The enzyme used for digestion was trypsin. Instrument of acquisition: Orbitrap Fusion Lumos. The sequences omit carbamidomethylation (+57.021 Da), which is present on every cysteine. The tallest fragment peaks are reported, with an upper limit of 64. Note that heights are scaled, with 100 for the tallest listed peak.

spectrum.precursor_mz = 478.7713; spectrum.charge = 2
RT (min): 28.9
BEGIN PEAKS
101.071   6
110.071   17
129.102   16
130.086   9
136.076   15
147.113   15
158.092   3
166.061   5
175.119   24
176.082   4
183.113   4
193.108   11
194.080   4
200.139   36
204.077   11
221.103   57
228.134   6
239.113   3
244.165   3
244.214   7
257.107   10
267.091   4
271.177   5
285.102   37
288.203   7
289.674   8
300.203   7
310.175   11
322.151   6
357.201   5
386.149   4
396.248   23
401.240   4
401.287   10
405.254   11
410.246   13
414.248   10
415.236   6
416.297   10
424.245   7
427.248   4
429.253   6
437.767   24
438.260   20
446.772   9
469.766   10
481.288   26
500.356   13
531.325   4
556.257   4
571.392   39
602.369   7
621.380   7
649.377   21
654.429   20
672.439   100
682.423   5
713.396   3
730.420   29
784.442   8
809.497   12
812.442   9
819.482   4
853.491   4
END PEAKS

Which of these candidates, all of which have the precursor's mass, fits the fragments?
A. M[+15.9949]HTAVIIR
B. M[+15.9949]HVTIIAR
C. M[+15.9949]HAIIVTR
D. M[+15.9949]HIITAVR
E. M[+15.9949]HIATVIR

Option A.

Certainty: 99%
Peak labels: imm. H at 110.071; y(1)-NH3 at 158.092; y(1) at 175.119; b(2)-CH4SO at 221.103; HT internal at 239.113; a(2) at 257.107; b(2)-H2O at 267.091; y(2)-NH3 at 271.177; b(2) at 285.102; y(2) at 288.203; b(3)-CH4SO at 322.151; b(3) at 386.149; y(7)-H2O^2 at 396.248; y(3) at 401.287; y(7)^2 at 405.254; parent-CH4SO^2 at 446.772; parent-H2O^2 at 469.766; y(4) at 500.356; b(5) at 556.257; y(5) at 571.392; y(6)-H2O at 654.429; y(6) at 672.439; y(7) at 809.497